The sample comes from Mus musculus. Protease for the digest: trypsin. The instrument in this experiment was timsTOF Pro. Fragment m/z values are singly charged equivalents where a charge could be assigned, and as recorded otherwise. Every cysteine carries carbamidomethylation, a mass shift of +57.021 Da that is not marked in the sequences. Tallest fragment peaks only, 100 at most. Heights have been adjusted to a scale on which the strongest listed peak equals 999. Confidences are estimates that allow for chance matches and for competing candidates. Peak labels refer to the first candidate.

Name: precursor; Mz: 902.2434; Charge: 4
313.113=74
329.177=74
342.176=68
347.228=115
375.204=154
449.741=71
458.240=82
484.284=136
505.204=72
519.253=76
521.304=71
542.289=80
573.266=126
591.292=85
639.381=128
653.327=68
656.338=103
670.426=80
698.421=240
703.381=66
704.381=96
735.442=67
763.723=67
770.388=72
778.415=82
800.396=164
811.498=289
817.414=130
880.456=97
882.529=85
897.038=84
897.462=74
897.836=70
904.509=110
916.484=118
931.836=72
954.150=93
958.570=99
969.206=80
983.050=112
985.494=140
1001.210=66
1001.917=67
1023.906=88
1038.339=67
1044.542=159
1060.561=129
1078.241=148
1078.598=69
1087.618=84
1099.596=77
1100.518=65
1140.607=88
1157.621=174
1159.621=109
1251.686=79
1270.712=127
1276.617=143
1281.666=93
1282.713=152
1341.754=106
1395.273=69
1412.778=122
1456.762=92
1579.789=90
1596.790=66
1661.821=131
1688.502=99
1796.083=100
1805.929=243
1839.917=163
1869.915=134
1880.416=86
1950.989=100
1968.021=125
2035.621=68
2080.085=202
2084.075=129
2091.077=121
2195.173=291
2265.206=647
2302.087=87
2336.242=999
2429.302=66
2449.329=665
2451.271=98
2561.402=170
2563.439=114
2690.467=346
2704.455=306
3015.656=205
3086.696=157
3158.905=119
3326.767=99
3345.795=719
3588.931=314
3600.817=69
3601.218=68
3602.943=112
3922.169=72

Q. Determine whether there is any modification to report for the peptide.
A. No reportable modification.

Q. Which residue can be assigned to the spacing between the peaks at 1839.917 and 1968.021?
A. Difference 128.104, in line with lysine (K) (residue mass 128.095).

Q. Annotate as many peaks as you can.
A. 347.228: y3+ +TVK, 484.284: y4+ +H, 698.421: y6+ +TL, 811.498: y7+ +L, 958.570: y8+ +F, 1087.618: y9+ +E, 1839.917: y15+, 1968.021: y16+ +K, 2265.206: y19+ +ALI, 2336.242: y20+ +A, 2449.329: y21+ +I, 2690.467: y23+ +QI, 1395.273: y24++ +V, 3345.795: y30+, 375.204: b3+ +FIN, 519.253: b5+ +GS, 703.381: b7+ +AL, 817.414: b8+ +N, 916.484: b9+ +V, 1044.542: b10+ +Q, 1157.621: b11+ +I, 1270.712: b12+ +I, 1341.754: b13+ +A, 1412.778: b14+ +A, 1950.989: y16-NH3+, 1159.621: y20-H2O++, 573.266: b6-NH3+, 800.396: b8-NH3+, 1140.607: b11-NH3+, 1251.686: b23-NH3++, 342.176: internal-NVQ

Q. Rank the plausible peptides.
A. FINGSALNVQIIAALIKPFGQCYEFLTLHTVK, very strong, 99%

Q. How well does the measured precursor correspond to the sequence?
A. Calculated m/z: 902.2443; error: -1.0 ppm.

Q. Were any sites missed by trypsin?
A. There are none.